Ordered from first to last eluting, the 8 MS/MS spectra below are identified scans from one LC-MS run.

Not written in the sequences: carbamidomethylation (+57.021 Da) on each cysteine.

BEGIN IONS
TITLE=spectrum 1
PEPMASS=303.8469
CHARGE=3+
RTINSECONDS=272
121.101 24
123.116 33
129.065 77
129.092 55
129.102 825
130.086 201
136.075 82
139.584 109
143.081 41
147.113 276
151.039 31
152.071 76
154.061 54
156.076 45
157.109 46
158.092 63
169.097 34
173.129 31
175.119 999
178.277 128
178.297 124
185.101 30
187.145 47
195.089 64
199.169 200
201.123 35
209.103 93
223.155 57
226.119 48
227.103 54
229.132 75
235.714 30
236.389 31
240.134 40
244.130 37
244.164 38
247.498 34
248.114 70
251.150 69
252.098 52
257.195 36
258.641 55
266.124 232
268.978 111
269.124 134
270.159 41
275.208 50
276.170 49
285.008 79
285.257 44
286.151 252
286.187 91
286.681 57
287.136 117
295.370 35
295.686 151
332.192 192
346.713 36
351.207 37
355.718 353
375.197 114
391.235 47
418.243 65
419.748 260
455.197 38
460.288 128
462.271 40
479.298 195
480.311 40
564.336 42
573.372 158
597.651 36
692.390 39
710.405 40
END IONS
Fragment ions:
147.113 → y1 +K
332.192 → y4 +GGA
460.288 → y5 +K
573.372 → y6 +L
355.718 → y7 2+ +H
391.235 → y8 2+ +A
419.748 → y9 2+ +G
129.065 → b2 +AG
692.390 → b8
129.102 → y1-H2O
130.086 → y1-NH3
201.123 → y2-NH3
266.124 → int(GAH)
Peptide call: AGAHLKGGAK
How sure: confident, 99%
Could also be: none
Chemical formula: C39H68N14O11
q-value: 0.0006
Observed mass: 908.519 Da

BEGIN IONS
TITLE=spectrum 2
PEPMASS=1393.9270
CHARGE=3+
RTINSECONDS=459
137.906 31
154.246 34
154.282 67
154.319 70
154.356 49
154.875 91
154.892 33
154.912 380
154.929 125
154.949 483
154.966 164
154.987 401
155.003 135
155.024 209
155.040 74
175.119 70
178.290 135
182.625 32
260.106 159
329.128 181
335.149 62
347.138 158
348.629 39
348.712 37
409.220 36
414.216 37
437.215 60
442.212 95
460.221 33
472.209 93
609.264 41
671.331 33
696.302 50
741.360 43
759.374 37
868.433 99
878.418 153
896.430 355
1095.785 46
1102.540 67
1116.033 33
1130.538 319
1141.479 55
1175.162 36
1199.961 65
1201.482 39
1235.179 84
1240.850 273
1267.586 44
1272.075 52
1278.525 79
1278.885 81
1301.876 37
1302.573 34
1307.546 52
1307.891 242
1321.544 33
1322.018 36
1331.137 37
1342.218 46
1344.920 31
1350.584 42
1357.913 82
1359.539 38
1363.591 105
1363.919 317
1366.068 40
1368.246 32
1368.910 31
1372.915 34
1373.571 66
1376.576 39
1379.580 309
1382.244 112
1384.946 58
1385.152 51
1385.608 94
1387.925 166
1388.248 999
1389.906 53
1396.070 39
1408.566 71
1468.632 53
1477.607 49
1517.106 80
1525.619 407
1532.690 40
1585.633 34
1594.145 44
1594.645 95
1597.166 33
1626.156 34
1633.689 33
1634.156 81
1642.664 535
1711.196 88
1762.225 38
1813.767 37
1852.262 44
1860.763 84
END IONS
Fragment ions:
175.119 → y1 +R
335.149 → y2 +C
472.209 → y3 +H
609.264 → y4 +H
696.302 → y5 +S
1199.961 → y19 2+
1321.544 → y21 2+ +SR
1408.566 → y23 2+ +SS
1525.619 → y25 2+ +PH
1594.145 → y26 2+ +H
1642.664 → y27 2+ +P
1711.196 → y28 2+ +H
1860.763 → y31 2+ +PTT
260.106 → b2 +MQ
347.138 → b3 +S
460.221 → b4 +L
759.374 → b7 +PTT
896.430 → b8 +H
1130.538 → b10 +PH
1116.033 → b20 2+
1331.137 → b24 2+
1517.106 → y25-NH3 2+
1585.633 → y26-NH3 2+
1633.689 → y27-H2O 2+
1634.156 → y27-NH3 2+
1852.262 → y31-NH3 2+
329.128 → b3-H2O
442.212 → b4-H2O
741.360 → b7-H2O
878.418 → b8-H2O
868.433 → a8
1102.540 → a10
1387.925 → prec-H2O 3+
1388.248 → prec-NH3 3+
437.215 → int(PTTH)
1594.645 → y26 2+ M+1
Peptide call: MQSLPTTHPHPHSSSRPQSHTSNQCNQCTCSHHCR
How sure: confident, 99%
Could also be: none
Chemical formula: C164H255N63O57S5
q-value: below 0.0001
Source protein: Nuclear transition protein 2 (Tnp2, P11378)
Observed mass: 4178.759 Da

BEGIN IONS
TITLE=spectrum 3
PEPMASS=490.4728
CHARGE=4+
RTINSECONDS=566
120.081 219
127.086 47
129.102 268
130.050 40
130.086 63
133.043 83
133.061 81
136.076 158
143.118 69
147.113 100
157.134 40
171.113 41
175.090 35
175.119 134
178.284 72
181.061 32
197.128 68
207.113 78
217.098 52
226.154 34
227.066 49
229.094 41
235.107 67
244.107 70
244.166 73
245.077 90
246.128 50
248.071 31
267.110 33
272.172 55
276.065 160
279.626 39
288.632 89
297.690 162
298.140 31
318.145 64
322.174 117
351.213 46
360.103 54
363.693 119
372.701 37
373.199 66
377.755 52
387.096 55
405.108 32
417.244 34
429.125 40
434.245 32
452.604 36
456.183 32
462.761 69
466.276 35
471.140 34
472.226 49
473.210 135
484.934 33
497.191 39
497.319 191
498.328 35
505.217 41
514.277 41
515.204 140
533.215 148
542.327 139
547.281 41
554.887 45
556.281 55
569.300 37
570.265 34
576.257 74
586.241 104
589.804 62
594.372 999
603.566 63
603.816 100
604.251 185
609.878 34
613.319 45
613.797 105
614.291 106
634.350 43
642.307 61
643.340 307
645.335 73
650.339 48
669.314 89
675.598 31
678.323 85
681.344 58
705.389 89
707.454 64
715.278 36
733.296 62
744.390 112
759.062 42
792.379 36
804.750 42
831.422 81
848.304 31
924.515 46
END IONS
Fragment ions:
147.113 → y1 +K
244.166 → y2 +P
497.319 → y4 +PR
594.372 → y5 +P
297.690 → y5 2+
707.454 → y6 +L
434.245 → y7 2+ +C
556.281 → y9 2+ +ED
613.797 → y10 2+ +D
678.323 → y11 2+ +E
533.215 → b4
267.110 → b4 2+
604.251 → b5 +A
733.296 → b6 +E
129.102 → y1-H2O
130.086 → y1-NH3
226.154 → y2-H2O
547.281 → y9-H2O 2+
669.314 → y11-H2O 2+
515.204 → b4-H2O
586.241 → b5-H2O
715.278 → b6-H2O
505.217 → a4
576.257 → a5
351.213 → int(PPR)
360.103 → int(DED)
387.096 → int(EDC-H2O)
405.108 → int(EDC)
133.043 → C(cam) immonium
Peptide call: ERCSAEDEDCLPPRPK
How sure: confident, 99%
Could also be: none
Chemical formula: C78H127N25O30S2
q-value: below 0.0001
Observed mass: 1957.862 Da

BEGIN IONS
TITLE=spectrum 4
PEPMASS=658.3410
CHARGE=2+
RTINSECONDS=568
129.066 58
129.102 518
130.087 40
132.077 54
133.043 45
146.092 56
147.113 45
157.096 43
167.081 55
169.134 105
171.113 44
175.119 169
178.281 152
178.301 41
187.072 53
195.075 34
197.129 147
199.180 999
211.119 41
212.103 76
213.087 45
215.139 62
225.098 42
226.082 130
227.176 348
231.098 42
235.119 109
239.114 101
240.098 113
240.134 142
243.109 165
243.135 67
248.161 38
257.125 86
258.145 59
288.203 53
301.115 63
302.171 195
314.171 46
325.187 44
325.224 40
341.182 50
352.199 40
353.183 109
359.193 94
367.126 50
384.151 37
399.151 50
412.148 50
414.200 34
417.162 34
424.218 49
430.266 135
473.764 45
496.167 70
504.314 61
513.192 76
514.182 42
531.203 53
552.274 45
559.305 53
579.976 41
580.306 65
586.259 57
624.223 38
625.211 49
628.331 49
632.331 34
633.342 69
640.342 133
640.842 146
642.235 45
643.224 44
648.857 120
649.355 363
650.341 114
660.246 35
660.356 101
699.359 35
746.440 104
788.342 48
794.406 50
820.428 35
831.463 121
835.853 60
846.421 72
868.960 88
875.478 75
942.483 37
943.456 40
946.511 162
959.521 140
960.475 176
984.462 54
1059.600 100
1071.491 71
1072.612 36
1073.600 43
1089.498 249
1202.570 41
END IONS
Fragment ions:
302.171 → y3 +PVS
430.266 → y4 +K
559.305 → y5 +E
660.356 → y6 +T
846.421 → y8 +GE
1089.498 → y10 +EN
227.176 → b2 +II
1071.491 → y10-H2O
199.180 → a2
301.115 → int(ENG)
325.224 → int(KPV)
341.182 → int(TEK-H2O)
359.193 → int(TEK)
414.200 → int(IENG)
417.162 → int(GETE)
Peptide call: IIENGETEKPVS
How sure: confident, 99%
Could also be: none
Chemical formula: C56H94N14O22
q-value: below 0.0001
Source protein: Oligoribonuclease, mitochondrial (Rexo2, Q9D8S4)
Observed mass: 1314.667 Da

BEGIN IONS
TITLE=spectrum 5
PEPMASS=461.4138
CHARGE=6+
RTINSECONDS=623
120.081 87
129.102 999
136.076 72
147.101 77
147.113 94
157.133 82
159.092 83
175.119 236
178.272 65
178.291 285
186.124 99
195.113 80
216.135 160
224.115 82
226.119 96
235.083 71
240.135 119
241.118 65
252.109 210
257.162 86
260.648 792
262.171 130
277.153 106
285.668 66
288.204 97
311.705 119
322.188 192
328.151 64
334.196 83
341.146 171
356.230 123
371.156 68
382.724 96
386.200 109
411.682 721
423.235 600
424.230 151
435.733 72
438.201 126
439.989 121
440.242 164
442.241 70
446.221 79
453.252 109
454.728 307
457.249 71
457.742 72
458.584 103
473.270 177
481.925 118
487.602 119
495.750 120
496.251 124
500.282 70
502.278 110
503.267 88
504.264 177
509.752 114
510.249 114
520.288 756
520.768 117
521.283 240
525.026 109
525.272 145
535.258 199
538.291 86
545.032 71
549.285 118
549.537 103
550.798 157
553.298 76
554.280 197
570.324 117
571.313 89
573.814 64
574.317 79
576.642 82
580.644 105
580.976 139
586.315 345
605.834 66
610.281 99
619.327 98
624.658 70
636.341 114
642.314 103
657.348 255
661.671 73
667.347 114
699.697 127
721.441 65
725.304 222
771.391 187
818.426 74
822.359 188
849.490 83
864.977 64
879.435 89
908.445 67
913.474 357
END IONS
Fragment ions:
175.119 → y1 +R
322.188 → y2 +F
423.235 → y3 +T
520.288 → y4 +P
260.648 → y4 2+
657.348 → y5 +H
771.391 → y6 +N
386.200 → y6 2+
908.445 → y7 +H
454.728 → y7 2+
554.280 → y9 2+ +AQ
586.315 → y15 3+
624.658 → y16 3+ +D
667.347 → y17 3+ +Q
699.697 → y18 3+ +P
473.270 → b4
570.324 → b5 +P
285.668 → b5 2+
334.196 → b6 2+ +P
382.724 → b7 2+ +P
504.264 → b9 2+ +QD
458.584 → b12 3+ +PLR
487.602 → b13 3+ +S
502.278 → y4-H2O
503.267 → y4-NH3
446.221 → y7-NH3 2+
509.752 → y8-H2O 2+
510.249 → y8-NH3 2+
240.135 → b2-H2O
241.118 → b2-NH3
328.151 → b3-NH3
553.298 → b5-NH3
277.153 → b5-NH3 2+
495.750 → b9-NH3 2+
195.113 → int(PP)
216.135 → int(SK)
224.115 → int(HN-CO)
226.119 → int(PQ)
252.109 → int(HN)
341.146 → int(PQD)
438.201 → int(PPQD)
120.081 → F immonium
496.251 → b9-NH3 2+ M+1
Peptide call: KESKPPPQDPLRSPVAQHNHPTFR
How sure: confident, 99%
Could also be: none
Chemical formula: C122H191N39O35
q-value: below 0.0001
Source protein: Tudor domain-containing protein 1 (Tdrd1, Q99MV1)
Observed mass: 2762.439 Da

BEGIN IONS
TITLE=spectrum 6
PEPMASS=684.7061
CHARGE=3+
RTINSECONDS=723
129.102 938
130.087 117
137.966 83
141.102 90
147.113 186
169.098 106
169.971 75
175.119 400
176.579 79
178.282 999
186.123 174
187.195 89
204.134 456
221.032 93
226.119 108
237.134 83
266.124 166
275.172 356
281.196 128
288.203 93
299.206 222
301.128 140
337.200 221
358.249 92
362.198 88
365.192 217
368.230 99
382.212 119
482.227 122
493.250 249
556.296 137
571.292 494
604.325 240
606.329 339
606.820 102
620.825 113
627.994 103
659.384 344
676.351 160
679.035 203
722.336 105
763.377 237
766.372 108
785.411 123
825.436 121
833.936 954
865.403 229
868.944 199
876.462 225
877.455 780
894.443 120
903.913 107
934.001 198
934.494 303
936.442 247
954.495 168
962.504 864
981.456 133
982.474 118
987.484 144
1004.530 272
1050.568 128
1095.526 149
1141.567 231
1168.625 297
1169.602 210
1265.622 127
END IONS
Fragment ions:
175.119 → y1 +R
659.384 → y5
1168.625 → y10
785.411 → y13 2+ +MNR
833.936 → y14 2+ +P
877.455 → y15 2+ +S
934.001 → y16 2+ +I
962.504 → y17 2+ +G
186.123 → b2 +KG
299.206 → b3 +I
868.944 → y15-NH3 2+
169.098 → b2-NH3
281.196 → b3-H2O
141.102 → b3-H2O 2+
368.230 → b4-H2O
679.035 → prec-NH3 3+
934.494 → y16 2+ M+1
Peptide call: KGISPMNRPPLSDKNIER
How sure: probable, 90%
Could also be: none
Chemical formula: C87H150N28O27S
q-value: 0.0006
Source protein: UAP56-interacting factor (Fyttd1, Q91Z49)
Observed mass: 2051.096 Da

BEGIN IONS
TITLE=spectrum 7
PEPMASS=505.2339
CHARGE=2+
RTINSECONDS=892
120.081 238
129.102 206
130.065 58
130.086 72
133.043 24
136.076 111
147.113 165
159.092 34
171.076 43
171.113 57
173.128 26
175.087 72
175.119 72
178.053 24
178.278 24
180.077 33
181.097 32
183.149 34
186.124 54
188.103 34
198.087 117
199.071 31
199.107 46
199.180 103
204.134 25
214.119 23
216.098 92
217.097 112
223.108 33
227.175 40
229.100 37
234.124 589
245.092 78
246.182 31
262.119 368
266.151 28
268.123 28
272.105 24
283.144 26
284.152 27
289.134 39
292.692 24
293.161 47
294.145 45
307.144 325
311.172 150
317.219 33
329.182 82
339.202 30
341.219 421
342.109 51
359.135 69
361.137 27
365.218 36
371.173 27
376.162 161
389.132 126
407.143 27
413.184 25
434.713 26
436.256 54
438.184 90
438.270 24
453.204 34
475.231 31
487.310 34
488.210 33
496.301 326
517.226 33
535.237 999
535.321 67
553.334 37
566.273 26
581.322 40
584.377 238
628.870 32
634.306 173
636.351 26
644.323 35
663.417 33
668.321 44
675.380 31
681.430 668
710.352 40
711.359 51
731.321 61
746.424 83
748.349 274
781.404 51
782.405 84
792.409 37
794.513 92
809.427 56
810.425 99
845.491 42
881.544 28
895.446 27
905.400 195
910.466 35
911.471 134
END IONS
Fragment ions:
147.113 → y1 +K
307.144 → y2 +C
438.184 → y3 +M
535.237 → y4 +P
268.123 → y4 2+
634.306 → y5 +V
748.349 → y6 +N
262.119 → b2 +NF
376.162 → b3 +N
475.231 → b4 +V
129.102 → y1-H2O
130.086 → y1-NH3
289.134 → y2-H2O
517.226 → y4-H2O
731.321 → y6-NH3
245.092 → b2-NH3
359.135 → b3-NH3
234.124 → a2
311.172 → int(NVP)
389.132 → int(PMC)
120.081 → F immonium
133.043 → C(cam) immonium
Peptide call: NFNVPMCK
How sure: confident, 99%
Could also be: none
Chemical formula: C43H68N12O12S2
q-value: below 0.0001
Observed mass: 1008.453 Da
Apparently also in the isolation window: QSLPPGLAVK, charge 2, m/z 505.31; its peaks: b2 216.098, y2 246.182, y3 317.219, b3 329.182, y6 584.377, y7 681.430, y8 794.513, y9 881.544

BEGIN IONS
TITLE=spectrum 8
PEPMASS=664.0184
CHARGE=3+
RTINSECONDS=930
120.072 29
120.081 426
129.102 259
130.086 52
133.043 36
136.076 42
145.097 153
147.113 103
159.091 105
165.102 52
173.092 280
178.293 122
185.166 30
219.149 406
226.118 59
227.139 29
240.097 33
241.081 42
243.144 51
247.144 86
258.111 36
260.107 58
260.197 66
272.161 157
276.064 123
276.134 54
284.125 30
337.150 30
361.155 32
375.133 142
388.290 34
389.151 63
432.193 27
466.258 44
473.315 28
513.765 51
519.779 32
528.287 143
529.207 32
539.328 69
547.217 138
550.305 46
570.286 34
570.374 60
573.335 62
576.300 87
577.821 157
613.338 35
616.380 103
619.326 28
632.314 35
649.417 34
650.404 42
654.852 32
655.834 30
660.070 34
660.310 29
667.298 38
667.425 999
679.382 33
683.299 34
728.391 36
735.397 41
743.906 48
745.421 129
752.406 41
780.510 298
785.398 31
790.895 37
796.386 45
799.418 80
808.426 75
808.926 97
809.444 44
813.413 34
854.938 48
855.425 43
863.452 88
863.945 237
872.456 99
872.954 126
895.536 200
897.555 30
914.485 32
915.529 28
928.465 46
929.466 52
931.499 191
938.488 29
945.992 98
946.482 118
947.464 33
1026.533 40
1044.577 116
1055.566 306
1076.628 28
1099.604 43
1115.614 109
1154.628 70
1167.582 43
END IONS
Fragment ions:
147.113 → y1 +K
260.197 → y2 +L
388.290 → y3 +K
616.380 → y5 +NN
745.421 → y6 +E
931.499 → y7 +W
466.258 → y7 2+
1044.577 → y8 +L
1115.614 → y9 +A
679.382 → y11 2+ +NK
743.906 → y12 2+ +E
808.426 → y13 2+ +E
872.456 → y14 2+ +Q
945.992 → y15 2+ +F
247.144 → b2 +VF
129.102 → y1-H2O
130.086 → y1-NH3
728.391 → y6-NH3
914.485 → y7-NH3
735.397 → y12-NH3 2+
799.418 → y13-H2O 2+
863.452 → y14-H2O 2+
863.945 → y14-NH3 2+
928.465 → b8-H2O
219.149 → a2
120.081 → F immonium
159.091 → W immonium
808.926 → y13 2+ M+1
872.954 → y14 2+ M+1
929.466 → b8-H2O M+1
Peptide call: VFQEENKALWENNKLK
How sure: confident, 99%
Could also be: none
Chemical formula: C90H140N24O27
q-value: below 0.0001
Source protein: Protein chibby homolog 2 (Cby2, Q32MG2)
Observed mass: 1989.033 Da

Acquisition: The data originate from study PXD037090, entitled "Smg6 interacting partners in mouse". Species of origin: Mus musculus. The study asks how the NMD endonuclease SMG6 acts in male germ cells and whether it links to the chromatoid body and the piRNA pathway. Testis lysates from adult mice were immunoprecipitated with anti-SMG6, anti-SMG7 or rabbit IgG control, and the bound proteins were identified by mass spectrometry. The sample: material: chromatoid body from testis; genotype: control (Smg6 floxed, Ngn3-Cre negative); extract: DDX4 immunoprecipitation (chromatoid body isolation). Cleavage enzyme: trypsin. Recorded with HCD fragmentation (instrument: LTQ Orbitrap Elite).